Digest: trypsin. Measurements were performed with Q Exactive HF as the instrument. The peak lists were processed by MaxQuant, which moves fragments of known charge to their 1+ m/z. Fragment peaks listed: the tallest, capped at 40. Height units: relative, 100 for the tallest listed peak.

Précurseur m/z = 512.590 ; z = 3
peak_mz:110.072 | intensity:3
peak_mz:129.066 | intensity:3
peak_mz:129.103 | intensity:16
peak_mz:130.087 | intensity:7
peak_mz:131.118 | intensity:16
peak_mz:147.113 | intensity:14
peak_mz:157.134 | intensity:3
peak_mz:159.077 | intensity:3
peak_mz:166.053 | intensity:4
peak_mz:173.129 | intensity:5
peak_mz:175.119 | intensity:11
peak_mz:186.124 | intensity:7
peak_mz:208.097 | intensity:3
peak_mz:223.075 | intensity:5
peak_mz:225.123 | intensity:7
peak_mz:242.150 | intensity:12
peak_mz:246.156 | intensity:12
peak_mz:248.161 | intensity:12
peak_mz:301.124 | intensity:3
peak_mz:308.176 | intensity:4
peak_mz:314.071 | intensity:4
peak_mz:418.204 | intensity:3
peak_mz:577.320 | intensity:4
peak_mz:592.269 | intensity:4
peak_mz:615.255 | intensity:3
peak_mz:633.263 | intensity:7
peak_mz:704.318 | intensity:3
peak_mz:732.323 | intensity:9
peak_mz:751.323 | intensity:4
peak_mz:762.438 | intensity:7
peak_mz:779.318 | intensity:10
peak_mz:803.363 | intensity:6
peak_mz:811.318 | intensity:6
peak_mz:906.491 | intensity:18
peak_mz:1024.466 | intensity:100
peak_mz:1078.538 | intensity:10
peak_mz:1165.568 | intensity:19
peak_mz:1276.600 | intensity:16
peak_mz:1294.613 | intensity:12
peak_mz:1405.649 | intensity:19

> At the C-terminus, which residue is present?
K, lysine.

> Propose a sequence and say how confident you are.
LQESGDGSGKESITK
Reliability: near certain

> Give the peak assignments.
1405.649	y14-NH3
1165.568	y12
906.491	y9
129.103	y1-H2O
1276.600	y13-H2O
147.113	y1
248.161	y2
1294.613	y13
242.150	b2
1078.538	y11
130.087	y1-NH3
225.123	b2-NH3
762.438	y7
577.320	y5

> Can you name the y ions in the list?
y1, y2, y5, y7, y9, y11, y12 and y13.

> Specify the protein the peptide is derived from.
rRNA-processing protein UTP23 (UTP23, Q12339, Saccharomyces cerevisiae), residues 179 to 193.